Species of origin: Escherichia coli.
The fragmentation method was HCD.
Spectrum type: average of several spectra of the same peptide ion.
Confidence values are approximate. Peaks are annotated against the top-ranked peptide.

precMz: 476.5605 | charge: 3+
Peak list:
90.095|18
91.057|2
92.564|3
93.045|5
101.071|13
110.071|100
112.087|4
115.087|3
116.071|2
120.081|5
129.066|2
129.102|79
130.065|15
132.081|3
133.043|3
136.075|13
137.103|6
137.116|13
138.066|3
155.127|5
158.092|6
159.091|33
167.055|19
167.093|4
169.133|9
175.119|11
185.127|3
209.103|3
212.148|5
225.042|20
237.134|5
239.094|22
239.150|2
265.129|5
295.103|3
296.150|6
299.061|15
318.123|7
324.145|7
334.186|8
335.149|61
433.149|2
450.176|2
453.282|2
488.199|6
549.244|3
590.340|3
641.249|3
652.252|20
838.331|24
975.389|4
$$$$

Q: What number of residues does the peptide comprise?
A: It contains 12 residues.

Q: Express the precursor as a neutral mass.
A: 1426.660 Da, found by subtracting 1.00728 from the m/z and multiplying the difference by 3.

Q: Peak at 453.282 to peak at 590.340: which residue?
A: The two peaks differ by 137.058; this matches histidine (H), residue mass 137.059.

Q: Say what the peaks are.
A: y1 +R = 175.119; y2 +C(cam) = 335.149; y3 +D = 450.176; y4 +V = 549.244; y5 +C = 652.252; y6 +W = 838.331; y7 +H = 975.389; y7 2+ = 488.199; b2 +GA = 129.066; b5 +KPV = 453.282; b6 +H = 590.340; y1-NH3 = 158.092; y2-NH3 = 318.123; y3-NH3 = 433.149; b3-H2O = 239.150; b3-H2O 2+ = 120.081; a2 = 101.071; VH internal = 237.134; HW-CO internal = 296.150; HW internal = 324.145; PVH internal = 334.186; immonium H = 110.071; immonium R-NH3 = 112.087; immonium C(cam) = 133.043; immonium W = 159.091

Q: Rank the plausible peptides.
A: GAKPVHWCVDC(cam)R (0.99)

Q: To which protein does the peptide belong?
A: Isoleucine--tRNA ligase (ileS, P00956), residues 181 to 192.

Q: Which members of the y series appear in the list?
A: y1, y2, y3, y4, y5, y6 and y7.

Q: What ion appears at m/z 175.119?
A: Ion y1 is the peak at m/z 175.119: the last residue (R), charge 1+.

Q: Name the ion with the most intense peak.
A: At m/z 110.071 the ion is immonium H, which denotes the immonium ion of histidine.